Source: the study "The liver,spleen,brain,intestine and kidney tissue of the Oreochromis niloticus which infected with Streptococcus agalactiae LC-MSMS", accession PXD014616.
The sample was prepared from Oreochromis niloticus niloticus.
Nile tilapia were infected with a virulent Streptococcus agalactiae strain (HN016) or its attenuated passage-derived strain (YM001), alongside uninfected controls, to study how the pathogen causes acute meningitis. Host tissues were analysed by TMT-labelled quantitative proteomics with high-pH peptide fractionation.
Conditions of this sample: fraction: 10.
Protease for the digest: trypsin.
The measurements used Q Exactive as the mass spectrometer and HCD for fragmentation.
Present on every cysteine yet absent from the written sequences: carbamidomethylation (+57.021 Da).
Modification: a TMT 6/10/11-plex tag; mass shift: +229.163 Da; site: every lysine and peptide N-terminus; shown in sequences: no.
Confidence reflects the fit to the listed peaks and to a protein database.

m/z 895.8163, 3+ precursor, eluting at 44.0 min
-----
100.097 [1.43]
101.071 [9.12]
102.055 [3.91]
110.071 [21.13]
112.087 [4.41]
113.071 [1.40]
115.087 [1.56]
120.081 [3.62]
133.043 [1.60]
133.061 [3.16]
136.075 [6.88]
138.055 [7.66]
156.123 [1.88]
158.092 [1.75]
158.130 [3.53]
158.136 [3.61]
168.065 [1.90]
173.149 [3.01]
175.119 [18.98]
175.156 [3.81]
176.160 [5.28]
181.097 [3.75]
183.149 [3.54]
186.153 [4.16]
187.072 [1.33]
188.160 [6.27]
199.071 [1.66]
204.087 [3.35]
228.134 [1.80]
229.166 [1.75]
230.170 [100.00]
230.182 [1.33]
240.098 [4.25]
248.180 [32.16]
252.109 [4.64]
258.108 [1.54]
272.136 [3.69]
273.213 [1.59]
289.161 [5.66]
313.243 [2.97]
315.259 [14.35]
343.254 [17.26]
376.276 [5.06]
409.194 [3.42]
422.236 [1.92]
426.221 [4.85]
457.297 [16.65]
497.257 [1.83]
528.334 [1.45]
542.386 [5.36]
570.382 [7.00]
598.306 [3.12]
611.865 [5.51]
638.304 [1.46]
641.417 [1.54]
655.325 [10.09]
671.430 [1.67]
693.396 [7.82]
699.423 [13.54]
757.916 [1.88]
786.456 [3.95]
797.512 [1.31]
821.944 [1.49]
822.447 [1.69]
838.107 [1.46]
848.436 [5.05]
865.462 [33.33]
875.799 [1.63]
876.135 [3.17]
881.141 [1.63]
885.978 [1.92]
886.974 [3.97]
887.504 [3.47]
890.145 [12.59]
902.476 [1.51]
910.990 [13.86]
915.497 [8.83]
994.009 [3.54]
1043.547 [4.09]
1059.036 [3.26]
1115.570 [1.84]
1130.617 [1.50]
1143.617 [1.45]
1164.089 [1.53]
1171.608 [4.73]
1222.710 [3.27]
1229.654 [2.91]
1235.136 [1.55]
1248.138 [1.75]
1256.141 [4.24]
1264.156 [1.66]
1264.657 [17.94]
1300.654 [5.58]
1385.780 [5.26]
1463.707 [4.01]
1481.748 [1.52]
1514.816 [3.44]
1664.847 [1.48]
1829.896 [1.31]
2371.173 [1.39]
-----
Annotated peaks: y1+ +R = 175.12, y2+ +N = 289.16, y3+ +H = 426.22, y4+ +A = 497.26, y5+ +T = 598.31, y6+ +G = 655.33, y8+ +PI = 865.46, y9+ +K = 1222.71, y9++ = 611.87, y10+ +Y = 1385.78, y10++ = 693.40, y11+ +E = 1514.82, y11++ = 757.92, y12++ +Q = 821.94, y13++ +Q = 885.98, y15++ +SE = 994.01, b1+ +I = 343.25, b2+ +N = 457.30, b3+ +L = 570.38, b4+ +E = 699.42, b5+ +S = 786.46, b6+ +E = 915.50, b7+ +Q = 1043.55, b8+ +Q = 1171.61, b9+ +E = 1300.65, b10+ +Y = 1463.71, b11++ +K = 910.99, b16++ = 1130.62, y1-NH3+ = 158.09, y2-NH3+ = 272.14, y3-NH3+ = 409.19, y6-NH3+ = 638.30, y8-NH3+ = 848.44, b11-NH3++ = 902.48, a1+ = 315.26, a3+ = 542.39, a4+ = 671.43, a6+ = 887.50, a8+ = 1143.62, prec-NH3+++ = 890.15, int. NL = 228.13, int. EQ-H2O = 240.10, int. HN = 252.11, int. EQ = 258.11, imm(Q) = 101.07, imm(E) = 102.06, imm(H) = 110.07, imm(R-NH3) = 112.09, imm(Y) = 136.08, tag ion = 230.17, y12++ M+1 = 822.45
Proposed peptide: INLESEQQEYKPIGTAHNR
How sure: 0.99
Modified residues: only the fixed ones
Calculated mass: 2684.4288 Da
Precursor mass error: -0.6 ppm
Explained intensity: 71%
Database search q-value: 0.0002
Protein match: PDZ and LIM domain protein 3 (PDLIM3, A0A669EMM3)
Position in protein: 103-121
Species: Oreochromis niloticus
Measured neutral mass: 2684.427 Da